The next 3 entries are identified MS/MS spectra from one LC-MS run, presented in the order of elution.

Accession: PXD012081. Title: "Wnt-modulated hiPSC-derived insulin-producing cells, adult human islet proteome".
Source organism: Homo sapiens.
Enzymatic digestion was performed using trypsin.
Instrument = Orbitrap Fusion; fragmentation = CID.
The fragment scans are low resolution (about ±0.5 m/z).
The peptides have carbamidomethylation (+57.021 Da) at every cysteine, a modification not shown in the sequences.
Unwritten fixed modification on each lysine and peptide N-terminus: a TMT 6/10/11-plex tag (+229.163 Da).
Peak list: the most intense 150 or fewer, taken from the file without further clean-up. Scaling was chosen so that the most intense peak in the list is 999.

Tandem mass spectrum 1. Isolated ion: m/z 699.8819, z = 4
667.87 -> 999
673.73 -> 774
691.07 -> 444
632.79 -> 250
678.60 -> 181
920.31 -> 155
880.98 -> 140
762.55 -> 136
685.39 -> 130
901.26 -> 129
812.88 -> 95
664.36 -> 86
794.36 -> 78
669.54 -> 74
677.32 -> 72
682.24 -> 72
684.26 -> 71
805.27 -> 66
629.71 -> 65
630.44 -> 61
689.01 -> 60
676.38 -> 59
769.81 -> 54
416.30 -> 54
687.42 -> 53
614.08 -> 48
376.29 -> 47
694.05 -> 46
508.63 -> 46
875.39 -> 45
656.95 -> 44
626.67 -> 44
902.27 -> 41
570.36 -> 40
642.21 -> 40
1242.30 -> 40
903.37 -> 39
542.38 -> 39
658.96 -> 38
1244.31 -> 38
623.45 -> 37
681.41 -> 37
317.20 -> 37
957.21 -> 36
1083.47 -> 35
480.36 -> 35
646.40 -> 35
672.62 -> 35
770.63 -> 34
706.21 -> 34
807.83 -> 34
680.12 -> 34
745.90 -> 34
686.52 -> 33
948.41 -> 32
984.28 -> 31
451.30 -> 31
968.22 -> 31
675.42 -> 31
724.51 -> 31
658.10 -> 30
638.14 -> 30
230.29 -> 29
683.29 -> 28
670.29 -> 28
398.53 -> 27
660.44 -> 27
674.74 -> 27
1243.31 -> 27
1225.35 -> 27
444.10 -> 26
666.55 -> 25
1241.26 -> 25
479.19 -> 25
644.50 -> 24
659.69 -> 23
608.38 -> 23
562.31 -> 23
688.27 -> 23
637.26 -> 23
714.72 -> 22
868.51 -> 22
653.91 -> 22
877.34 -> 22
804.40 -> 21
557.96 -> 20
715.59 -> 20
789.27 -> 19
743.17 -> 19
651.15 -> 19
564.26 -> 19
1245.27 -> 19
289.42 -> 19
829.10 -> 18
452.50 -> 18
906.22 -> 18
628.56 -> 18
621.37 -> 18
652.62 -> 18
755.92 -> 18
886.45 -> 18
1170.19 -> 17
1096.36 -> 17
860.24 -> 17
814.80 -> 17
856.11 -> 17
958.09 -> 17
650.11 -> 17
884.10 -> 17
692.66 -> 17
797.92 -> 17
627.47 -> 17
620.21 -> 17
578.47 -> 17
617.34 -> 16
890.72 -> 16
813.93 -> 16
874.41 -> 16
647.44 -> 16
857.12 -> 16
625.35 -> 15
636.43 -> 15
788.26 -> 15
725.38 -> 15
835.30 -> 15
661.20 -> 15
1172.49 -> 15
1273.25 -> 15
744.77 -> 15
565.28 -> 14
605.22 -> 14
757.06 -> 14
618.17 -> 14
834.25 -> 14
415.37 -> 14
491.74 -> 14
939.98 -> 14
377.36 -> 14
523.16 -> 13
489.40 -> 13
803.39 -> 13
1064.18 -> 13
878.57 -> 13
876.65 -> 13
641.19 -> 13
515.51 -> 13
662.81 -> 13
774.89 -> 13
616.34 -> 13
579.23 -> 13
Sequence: SVPGVCGASQTHQKPQNGEK
P(correct): 99%
Other contenders: none close
Intensity explained: 16% | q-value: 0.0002 | Taxon: Homo sapiens | Order not fixed by the main ion series: P3-G4, C6-A8, S9-Q10, T11-K14, P15-Q16, G18-E19
Peak assignments:
b1 317.20
y1 376.29
y1 M+1 377.36
b2 416.30
y3 562.31
b4 570.36
b14(3+) 632.79
b5 669.54
y4 676.38
y9(2+) or y17(3+) 762.55
y10(2+) 812.88
y6 901.26
y6 M+1 902.27
y12(2+) 920.31

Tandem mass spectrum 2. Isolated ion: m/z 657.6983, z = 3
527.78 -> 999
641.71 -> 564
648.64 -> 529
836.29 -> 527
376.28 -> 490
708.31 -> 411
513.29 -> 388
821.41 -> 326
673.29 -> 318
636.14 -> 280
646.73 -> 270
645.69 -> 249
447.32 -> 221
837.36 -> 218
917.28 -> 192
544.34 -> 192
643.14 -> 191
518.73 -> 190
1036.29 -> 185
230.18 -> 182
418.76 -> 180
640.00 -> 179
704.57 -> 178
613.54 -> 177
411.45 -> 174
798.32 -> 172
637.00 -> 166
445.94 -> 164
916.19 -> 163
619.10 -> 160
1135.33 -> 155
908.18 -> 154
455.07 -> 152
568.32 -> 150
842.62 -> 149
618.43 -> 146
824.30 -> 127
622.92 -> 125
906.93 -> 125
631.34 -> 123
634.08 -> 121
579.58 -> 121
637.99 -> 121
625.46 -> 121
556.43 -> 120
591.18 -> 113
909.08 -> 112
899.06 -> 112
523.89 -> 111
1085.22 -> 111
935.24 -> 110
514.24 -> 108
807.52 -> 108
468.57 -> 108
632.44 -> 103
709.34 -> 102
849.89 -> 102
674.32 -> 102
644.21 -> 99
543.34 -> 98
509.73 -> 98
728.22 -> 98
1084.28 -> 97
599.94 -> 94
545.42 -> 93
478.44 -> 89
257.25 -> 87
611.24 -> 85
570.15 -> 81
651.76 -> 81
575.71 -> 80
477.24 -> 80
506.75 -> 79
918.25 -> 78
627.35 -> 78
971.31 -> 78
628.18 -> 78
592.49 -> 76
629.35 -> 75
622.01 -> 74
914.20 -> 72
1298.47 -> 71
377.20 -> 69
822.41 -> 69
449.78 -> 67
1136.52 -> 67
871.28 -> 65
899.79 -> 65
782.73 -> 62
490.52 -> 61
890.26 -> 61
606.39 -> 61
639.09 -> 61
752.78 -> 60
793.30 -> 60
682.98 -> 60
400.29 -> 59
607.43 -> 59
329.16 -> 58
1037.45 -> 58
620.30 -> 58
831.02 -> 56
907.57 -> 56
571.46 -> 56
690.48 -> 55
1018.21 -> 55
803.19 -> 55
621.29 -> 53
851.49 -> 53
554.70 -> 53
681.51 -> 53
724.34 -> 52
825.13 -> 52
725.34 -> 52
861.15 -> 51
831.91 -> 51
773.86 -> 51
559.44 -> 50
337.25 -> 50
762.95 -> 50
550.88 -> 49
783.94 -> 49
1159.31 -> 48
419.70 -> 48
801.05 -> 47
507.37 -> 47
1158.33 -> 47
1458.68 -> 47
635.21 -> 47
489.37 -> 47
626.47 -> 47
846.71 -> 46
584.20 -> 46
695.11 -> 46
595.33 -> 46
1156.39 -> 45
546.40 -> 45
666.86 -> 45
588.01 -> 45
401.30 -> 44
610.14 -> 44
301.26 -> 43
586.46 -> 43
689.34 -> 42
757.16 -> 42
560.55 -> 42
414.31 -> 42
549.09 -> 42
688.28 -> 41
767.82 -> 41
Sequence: TLTYLSQVYCHK
P(correct): 99%
Other contenders: none close
Intensity explained: 23% | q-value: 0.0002 | Taxon: Homo sapiens | Order not fixed by the main ion series: T1-Y4, S6-Q7
Peak assignments:
y2(2+) 257.25
y1 376.28
y1 M+1 377.20
y4(2+) 418.76
y2 513.29
y2 M+1 514.24
b7(2+) 518.73
b8(2+) 568.32
y7(2+) 575.71
precursor-H2O(3+) 651.76
y3 673.29
y3 M+1 674.32
b4 708.31
b4 M+1 709.34
b11(2+) 798.32
b5 821.41
b5 M+1 822.41
y4 836.29
y4 M+1 837.36
b10 1458.68

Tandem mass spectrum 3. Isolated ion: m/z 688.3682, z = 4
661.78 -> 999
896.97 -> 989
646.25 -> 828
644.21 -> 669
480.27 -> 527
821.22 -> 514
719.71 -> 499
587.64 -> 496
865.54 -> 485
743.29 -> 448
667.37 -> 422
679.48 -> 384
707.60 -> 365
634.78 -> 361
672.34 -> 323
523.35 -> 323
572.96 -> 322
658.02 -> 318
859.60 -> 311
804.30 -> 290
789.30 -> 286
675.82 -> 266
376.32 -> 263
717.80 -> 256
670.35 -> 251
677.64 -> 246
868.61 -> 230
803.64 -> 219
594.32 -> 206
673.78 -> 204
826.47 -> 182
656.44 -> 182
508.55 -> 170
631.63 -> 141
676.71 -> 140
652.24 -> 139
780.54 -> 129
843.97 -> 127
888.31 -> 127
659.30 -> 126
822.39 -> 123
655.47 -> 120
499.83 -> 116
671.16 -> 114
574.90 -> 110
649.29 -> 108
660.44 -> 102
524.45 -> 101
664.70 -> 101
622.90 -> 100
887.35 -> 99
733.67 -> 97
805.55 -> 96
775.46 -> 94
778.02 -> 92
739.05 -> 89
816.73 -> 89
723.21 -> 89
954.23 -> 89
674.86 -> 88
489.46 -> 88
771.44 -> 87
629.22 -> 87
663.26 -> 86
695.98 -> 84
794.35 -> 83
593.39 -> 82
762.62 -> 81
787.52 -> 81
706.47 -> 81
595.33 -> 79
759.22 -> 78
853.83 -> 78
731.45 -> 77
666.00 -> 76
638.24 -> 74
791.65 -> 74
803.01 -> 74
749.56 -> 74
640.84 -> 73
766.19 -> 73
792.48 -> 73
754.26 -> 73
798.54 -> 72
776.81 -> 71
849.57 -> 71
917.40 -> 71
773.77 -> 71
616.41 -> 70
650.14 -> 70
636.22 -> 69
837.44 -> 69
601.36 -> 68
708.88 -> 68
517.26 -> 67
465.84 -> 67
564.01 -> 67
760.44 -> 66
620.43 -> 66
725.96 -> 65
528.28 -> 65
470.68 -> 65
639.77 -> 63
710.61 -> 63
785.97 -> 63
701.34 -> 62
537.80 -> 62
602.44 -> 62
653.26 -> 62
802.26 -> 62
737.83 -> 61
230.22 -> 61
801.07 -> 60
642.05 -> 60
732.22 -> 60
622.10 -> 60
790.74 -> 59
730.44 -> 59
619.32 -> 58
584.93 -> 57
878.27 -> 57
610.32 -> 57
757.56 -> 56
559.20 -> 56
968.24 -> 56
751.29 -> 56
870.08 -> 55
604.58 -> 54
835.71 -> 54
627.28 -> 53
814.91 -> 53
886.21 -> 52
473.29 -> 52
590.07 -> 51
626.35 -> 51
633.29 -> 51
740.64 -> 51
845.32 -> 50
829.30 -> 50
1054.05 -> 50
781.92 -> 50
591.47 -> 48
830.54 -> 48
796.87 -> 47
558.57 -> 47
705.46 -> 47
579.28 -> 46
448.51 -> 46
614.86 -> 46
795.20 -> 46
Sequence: YSLLDHGEGNFDVDKLSGAVR
P(correct): 99%
Other contenders: none close
Intensity explained: 16% | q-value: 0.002 | Taxon: Homo sapiens | Order not fixed by the main ion series: Y1-S2, H6-G7, N10-D12, V13-L16, S17-R21
Peak assignments:
b2 480.27
y5 489.46
b7(2+) 508.55
b8(2+) 572.96
y9(2+) 587.64
b3 593.39
y16(3+) 644.21
b4 706.47
y12(2+) 775.46
b12(2+) 789.30
b20(3+) or y14-H2O(2+) 859.60
y14(2+) 868.61